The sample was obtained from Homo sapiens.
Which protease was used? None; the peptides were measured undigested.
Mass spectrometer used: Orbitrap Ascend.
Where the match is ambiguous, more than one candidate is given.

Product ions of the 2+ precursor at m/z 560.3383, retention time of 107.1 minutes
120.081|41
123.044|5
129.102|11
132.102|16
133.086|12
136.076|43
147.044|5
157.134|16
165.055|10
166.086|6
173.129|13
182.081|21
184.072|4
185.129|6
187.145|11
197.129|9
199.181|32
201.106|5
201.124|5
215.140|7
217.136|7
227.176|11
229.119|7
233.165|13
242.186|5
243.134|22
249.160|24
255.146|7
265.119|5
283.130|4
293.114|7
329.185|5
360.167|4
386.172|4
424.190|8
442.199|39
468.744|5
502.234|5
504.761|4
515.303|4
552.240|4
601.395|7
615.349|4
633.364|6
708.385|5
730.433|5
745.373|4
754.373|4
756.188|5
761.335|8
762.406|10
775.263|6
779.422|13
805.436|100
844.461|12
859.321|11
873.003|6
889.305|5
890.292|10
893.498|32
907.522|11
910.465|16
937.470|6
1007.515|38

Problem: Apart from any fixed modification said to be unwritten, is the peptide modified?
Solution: Negative.

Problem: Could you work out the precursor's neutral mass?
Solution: By the relation M = (m/z − 1.00728) × 2, M is 1118.662 Da.

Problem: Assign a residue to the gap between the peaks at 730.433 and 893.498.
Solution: Difference 163.065, in line with tyrosine (Y) (residue mass 163.063).

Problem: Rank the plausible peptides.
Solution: ILYELKVEL (very strong, 98%)

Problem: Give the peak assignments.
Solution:
- Y immonium, 136.08
- a2, 199.18
- y7, 893.50
- y2-H2O, 243.13
- y1, 132.10
- b2, 227.18
- y5, 601.40
- y6, 730.43

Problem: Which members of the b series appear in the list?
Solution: b2.

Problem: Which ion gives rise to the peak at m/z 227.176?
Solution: Peak at m/z 227.176, assigned b2: the first 2 residues (IL), charge 1+.

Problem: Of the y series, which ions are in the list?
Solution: y1, y5, y6 and y7.